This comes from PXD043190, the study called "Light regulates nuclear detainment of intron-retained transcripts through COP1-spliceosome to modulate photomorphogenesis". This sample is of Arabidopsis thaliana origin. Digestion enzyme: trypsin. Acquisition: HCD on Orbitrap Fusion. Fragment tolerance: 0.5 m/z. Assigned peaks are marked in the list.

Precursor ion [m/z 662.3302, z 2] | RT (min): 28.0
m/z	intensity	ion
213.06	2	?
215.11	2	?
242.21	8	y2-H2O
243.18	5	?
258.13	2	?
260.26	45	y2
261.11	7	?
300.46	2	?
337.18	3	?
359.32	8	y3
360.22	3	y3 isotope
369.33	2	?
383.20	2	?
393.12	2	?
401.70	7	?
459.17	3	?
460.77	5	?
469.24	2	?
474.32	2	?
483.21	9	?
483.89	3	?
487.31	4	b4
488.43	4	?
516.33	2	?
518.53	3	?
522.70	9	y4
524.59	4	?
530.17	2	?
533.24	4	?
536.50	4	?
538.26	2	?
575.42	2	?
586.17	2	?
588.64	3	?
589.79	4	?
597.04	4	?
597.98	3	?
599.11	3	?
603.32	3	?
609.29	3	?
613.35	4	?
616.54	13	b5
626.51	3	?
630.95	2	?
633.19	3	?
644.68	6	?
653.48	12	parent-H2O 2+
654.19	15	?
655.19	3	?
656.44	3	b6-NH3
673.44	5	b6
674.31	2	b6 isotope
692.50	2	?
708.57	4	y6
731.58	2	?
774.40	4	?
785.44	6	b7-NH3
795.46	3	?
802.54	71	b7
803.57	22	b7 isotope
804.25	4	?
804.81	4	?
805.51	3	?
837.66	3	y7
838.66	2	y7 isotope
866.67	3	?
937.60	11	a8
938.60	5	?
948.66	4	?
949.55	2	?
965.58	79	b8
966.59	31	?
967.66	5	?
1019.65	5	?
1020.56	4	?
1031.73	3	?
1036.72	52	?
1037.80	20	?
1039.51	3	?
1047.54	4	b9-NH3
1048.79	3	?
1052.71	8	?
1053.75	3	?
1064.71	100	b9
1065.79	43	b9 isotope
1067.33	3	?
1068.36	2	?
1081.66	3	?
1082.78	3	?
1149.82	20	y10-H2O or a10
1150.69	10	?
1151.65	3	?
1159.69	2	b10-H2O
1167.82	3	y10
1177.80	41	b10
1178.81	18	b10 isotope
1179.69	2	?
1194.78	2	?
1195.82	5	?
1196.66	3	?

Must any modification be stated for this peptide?
Nope.

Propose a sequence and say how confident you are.
RSNEEGEYVLK
Assignment confidence: 0.99
Runners-up: none